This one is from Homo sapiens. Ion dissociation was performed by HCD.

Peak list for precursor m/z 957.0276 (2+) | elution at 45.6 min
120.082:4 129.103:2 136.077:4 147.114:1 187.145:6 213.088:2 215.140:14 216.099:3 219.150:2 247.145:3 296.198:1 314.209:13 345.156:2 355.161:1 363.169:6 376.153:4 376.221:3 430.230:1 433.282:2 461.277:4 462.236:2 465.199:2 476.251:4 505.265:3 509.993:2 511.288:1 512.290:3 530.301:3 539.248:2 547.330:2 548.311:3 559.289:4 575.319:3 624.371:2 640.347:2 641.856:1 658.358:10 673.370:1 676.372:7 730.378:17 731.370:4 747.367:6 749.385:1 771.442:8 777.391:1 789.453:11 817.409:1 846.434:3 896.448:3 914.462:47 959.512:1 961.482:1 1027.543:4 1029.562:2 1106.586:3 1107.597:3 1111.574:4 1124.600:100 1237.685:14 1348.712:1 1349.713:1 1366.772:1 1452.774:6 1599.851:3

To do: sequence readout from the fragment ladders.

The uncharged mass of the precursor at m/z 957.0276 (2+) is 1912.041 Da.

y series, reading in from the C-terminus, initial value water plus a proton (19.018):
y1 147.114: +128.096 = K
y3 376.221: +229.107 = a gap that could be Q + T
y4 505.265: +129.044 = E
y6 730.378: +225.113 = a gap that could be P + Q
y7 817.409: +87.031 = S
y8 914.462: +97.053 = P
y9 1027.543: +113.081 = L/I
y10 1124.600: +97.057 = P
y11 1237.685: +113.085 = L/I
y13 1452.774: +215.089 = a gap that could be N + T, or Q + S
y14 1599.851: +147.077 = F
From the last y ion up to MH+: 313.20 = an unresolved gap

b ladder, starting at 1.007 for a proton, read from the N-terminus:
b2 215.140: +214.133 = a gap that could be L/I + T
b3 314.209: +99.069 = V
b4 461.277: +147.068 = F
b5 548.311: +87.034 = S
b6 676.372: +128.061 = Q
b7 789.453: +113.081 = L/I

Sequence with mass gaps: (214.133 Da)VFSQLPLPS(225.113 Da)E(229.107 Da)K. I and L are not distinguished.

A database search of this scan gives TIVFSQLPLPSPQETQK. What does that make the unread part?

The gap of 214.133 is TI, calculated 214.132.
The gap of 225.113 is PQ, calculated 225.111.
The gap of 229.107 is TQ, calculated 229.106.
Whole peptide: calculated 1912.031 Da, measured 1912.041.

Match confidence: 99%
Marked peaks: 120.082 [immonium F], 129.103 [y1-H2O], 147.114 [y1], 187.145 [a2], 215.140 [b2], 216.099 [int. SQ], 219.150 [int. VF-CO], 247.145 [int. VF], 296.198 [b3-H2O], 314.209 [b3], 345.156 [int. FSQ-H2O], 355.161 [int. PQE], 363.169 [int. FSQ], 376.221 [y3], 433.282 [a4], 461.277 [b4], 462.236 [int. VFSQ], 476.251 [int. FSQL], 505.265 [y4], 530.301 [b5-H2O], 539.248 [int. PSPQE], 548.311 [b5], 658.358 [b6-H2O], 676.372 [b6], 730.378 [y6], 771.442 [b7-H2O], 789.453 [b7], 817.409 [y7], 896.448 [y8-H2O], 914.462 [y8], 1027.543 [y9], 1106.586 [y10-H2O], 1107.597 [y10-H2O isotope], 1124.600 [y10], 1237.685 [y11], 1348.712 [y12-NH3], 1349.713 [y12-NH3 isotope], 1452.774 [y13], 1599.851 [y14]